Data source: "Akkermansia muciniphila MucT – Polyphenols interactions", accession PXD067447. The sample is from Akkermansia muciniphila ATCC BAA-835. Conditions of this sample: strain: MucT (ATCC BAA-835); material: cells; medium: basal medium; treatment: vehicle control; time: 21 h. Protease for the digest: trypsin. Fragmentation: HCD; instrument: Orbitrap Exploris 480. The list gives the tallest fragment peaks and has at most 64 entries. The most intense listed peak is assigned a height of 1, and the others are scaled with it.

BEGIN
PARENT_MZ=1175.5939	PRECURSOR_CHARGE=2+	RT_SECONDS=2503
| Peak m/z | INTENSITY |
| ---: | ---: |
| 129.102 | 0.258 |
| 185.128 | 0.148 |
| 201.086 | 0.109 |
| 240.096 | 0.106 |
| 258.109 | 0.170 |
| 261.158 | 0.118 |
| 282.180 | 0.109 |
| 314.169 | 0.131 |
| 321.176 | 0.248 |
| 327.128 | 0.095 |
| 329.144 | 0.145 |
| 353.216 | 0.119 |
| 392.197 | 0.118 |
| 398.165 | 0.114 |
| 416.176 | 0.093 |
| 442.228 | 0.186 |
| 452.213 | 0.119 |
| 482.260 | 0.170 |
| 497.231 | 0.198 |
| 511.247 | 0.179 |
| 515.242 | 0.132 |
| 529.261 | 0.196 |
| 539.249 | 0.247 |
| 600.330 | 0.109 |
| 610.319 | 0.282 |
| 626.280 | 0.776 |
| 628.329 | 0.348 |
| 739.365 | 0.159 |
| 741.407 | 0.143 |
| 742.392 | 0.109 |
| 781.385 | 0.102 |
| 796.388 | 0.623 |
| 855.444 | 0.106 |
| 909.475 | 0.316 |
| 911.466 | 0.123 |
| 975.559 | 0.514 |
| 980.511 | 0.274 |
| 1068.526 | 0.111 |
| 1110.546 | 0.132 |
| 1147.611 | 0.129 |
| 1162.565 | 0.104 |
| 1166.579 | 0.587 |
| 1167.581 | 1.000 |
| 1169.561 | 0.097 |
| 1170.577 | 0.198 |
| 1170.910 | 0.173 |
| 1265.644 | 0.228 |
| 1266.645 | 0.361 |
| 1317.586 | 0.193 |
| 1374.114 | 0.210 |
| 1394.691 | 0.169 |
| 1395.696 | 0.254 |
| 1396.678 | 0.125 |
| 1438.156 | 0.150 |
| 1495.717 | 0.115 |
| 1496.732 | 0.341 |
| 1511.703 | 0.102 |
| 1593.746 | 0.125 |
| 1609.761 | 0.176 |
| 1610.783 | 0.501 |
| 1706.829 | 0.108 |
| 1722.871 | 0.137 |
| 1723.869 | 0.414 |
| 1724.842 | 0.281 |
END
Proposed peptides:
* IAEQSVLNTEVGEALGISSMSSK - 99%
Molecular formula: C98H168N26O38S
Precursor error: -0.0 ppm
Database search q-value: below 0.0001
From protein: Uncharacterized protein (Amuc_1910, B2UNK8)
Position in protein: 201-223
Organism: Akkermansia muciniphila
Precursor neutral mass: 2349.173 Da
Fragment matches:
129.102  y1-H2O
185.128  b2
201.086  internal AE
240.096  internal EQ-H2O
258.109  internal EQ
314.169  b3
321.176  y3
329.144  internal AEQ
416.176  internal AEQS
442.228  b4
452.213  y4
511.247  b5-H2O
529.261  b5
539.249  y5
600.330  a6
610.319  b6-H2O
626.280  y6
628.329  b6
739.365  y7
741.407  b7
796.388  y8
855.444  b8
909.475  y9
911.466  y18++
980.511  y10
1068.526  b10-NH3
1110.546  y22-NH3++
1166.579  y12
1167.581  b11-NH3
1265.644  y13
1394.691  y14
1395.696  y14 13C
1495.717  y15
1609.761  y16
1722.871  y17